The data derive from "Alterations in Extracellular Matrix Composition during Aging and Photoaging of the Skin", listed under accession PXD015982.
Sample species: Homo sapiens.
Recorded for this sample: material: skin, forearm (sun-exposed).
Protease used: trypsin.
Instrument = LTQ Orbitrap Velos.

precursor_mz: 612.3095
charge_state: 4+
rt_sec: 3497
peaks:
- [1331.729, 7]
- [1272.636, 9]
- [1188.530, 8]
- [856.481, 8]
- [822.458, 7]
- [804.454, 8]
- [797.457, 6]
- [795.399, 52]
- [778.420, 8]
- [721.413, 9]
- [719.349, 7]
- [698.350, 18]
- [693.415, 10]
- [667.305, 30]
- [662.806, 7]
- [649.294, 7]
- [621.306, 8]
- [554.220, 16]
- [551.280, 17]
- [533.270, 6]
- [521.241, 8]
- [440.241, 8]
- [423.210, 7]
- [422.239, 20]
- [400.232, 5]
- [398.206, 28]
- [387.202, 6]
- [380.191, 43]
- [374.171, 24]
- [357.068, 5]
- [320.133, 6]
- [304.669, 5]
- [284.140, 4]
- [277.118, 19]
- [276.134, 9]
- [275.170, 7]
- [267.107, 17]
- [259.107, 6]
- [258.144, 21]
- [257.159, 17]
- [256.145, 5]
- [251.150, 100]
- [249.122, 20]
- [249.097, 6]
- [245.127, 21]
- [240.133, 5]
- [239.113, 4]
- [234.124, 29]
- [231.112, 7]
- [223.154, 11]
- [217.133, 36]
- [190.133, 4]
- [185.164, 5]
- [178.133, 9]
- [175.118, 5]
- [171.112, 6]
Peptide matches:
1) LHEATDYPWRPALTPFEFQK - 90%
Theoretical neutral mass: 2445.2117 Da | Precursor mass error: -1.2 ppm | Share of listed intensity explained: 74% | Bond coverage: 9 of 19 | From protein: Laminin subunit gamma-1 (LAMC1, P11047) | Measured neutral mass: 2445.209 Da | Order not fixed by the main ion series: L1-H2, A4-D6, Y7-A12, L13-T14, Q19-K20
Ion assignments:
mz,ion
217.133,int(PF-CO)
223.154,a2
239.113,int(HE-CO)
245.127,int(PF)
249.097,int(HE-H2O)
249.122,int(FE-CO)
251.150,b2
256.145,int(PW-CO)
257.159,y2-H2O
258.144,y2-NH3
259.107,int(FE-H2O)
267.107,int(HE)
275.170,y2
276.134,int(FQ)
277.118,int(FE)
284.140,int(PW)
374.171,int(PFE)
380.191,b3
398.206,y6^2+
422.239,y3
440.241,int(PWR)
521.241,int(PFEF)
533.270,y4-H2O
551.280,y4
649.294,b6-H2O
667.305,b6
698.350,y5
719.349,b12^2+
721.413,int(PWRPAL)
795.399,y6